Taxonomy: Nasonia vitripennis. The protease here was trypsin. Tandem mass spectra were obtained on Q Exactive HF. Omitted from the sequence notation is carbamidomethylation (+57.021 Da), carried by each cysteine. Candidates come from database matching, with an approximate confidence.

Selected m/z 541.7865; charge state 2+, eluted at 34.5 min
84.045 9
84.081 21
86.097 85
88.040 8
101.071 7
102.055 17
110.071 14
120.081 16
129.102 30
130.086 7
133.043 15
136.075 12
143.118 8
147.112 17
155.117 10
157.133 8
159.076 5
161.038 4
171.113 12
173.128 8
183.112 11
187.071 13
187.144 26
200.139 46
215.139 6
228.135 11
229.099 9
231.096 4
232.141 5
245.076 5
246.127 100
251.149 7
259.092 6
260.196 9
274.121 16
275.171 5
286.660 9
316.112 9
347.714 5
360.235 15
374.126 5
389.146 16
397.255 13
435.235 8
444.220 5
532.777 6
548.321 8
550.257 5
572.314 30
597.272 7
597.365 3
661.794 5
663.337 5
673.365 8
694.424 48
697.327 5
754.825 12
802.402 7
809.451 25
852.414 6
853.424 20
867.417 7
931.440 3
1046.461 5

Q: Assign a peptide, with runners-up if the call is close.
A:
* CIDPSIHIK (prob. 0.99)

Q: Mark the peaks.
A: imm. K-NH3 = 84.081, imm. L/I = 86.097, imm. D = 88.040, imm. H = 110.071, y1-H2O = 129.102, y1-NH3 = 130.086, a1 = 133.043, y1 = 147.112, a2 = 246.127, int. IH = 251.149, y2 = 260.196, b2 = 274.121, y6^2 = 347.714, b3 = 389.146, y3 = 397.255, int. PSIH = 435.235, p-H2O^2 = 532.777, int. PSIHI = 548.321, y5 = 597.365, y6 = 694.424, y7 = 809.451
Likely interfering peptide: LGEEFDEETPDGRK [z=3] - b2 = 171.113, y3 = 360.235, y5 = 572.314, y6 = 673.365, y7 = 802.402, y8 = 931.440